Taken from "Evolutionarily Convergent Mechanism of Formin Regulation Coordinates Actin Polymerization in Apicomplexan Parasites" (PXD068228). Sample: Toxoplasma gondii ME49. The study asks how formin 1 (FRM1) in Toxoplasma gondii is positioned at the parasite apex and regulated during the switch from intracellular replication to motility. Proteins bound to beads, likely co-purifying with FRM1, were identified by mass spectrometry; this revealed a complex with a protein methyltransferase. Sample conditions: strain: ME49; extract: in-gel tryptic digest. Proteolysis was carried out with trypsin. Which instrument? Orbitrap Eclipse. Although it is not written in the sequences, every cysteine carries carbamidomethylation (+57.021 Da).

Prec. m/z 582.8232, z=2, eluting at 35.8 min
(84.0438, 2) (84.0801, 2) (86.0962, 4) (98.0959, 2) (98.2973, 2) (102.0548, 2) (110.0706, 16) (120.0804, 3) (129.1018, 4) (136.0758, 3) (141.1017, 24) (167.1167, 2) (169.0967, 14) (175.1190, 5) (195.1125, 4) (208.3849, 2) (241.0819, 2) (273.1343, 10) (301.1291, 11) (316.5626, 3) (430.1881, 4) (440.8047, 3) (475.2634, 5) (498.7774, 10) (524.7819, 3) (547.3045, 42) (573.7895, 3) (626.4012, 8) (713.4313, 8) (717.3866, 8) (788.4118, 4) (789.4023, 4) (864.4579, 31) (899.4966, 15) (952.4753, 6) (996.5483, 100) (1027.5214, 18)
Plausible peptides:
  APPGESPVAIAR, probability 99%
PTMs: none
Calculated mass: 1163.6299 Da
Precursor error: +1.7 ppm
Bond coverage: 6 of 11
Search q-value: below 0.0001
Taxon: Toxoplasma gondii
Precursor neutral mass: 1163.632 Da
Residues the ladder does not order: G4-E5, P7-A11
Fragment matches:
(84.0438, 2)(immonium E-H2O) (84.0801, 2)(?) (86.0962, 4)(immonium L/I) (98.0959, 2)(?) (98.2973, 2)(?) (102.0548, 2)(immonium E) (110.0706, 16)(?) (120.0804, 3)(?) (129.1018, 4)(?) (136.0758, 3)(?) (141.1017, 24)(a2+) (167.1167, 2)(int(PP-CO)) (169.0967, 14)(b2+) (175.1190, 5)(y1+) (195.1125, 4)(int(PP)) (208.3849, 2)(?) (241.0819, 2)(?) (273.1343, 10)(?) (301.1291, 11)(?) (316.5626, 3)(?) (430.1881, 4)(?) (440.8047, 3)(?) (475.2634, 5)(?) (498.7774, 10)(y10++) (524.7819, 3)(?) (547.3045, 42)(y11++) (573.7895, 3)(?) (626.4012, 8)(y6+) (713.4313, 8)(y7+) (717.3866, 8)(?) (788.4118, 4)(?) (789.4023, 4)(?) (864.4579, 31)(?) (899.4966, 15)(y9+) (952.4753, 6)(?) (996.5483, 100)(y10+) (1027.5214, 18)(?)